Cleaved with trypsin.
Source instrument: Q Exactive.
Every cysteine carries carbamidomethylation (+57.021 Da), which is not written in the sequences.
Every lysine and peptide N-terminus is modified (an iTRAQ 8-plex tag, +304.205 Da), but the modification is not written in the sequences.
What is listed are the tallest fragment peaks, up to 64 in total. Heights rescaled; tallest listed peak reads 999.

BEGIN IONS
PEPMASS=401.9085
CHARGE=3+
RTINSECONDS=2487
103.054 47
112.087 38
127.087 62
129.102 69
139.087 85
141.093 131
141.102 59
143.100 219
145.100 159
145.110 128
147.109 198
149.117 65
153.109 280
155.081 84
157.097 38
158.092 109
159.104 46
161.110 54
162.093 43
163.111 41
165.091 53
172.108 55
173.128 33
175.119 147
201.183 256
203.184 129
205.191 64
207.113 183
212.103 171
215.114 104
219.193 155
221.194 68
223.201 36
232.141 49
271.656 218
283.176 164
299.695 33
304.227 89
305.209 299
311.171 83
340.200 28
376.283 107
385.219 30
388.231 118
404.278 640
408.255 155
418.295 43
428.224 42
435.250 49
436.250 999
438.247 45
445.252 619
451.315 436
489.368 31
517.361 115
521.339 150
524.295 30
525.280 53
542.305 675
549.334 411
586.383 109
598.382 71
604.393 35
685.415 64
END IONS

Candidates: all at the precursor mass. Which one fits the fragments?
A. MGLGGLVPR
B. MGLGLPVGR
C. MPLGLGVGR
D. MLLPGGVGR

Chosen: D (MLLPGGVGR). Count of matched b and y ions: 2 for A, 3 for B, 4 for C and 8 for D.

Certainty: very strong
Assignments:
immonium R-NH3: 112.087
int PG-CO: 127.087
int GV-CO: 129.102
int PG: 155.081
int GV: 157.097
y1-NH3: 158.092
y1: 175.119
int PGG: 212.103
y2-NH3: 215.114
y2: 232.141
y6++: 271.656
int PGGV: 311.171
y4: 388.231
a1: 408.255
y5-NH3: 428.224
b1: 436.250
y5: 445.252
a2: 521.339
y6-NH3: 525.280
y6: 542.305
b2: 549.334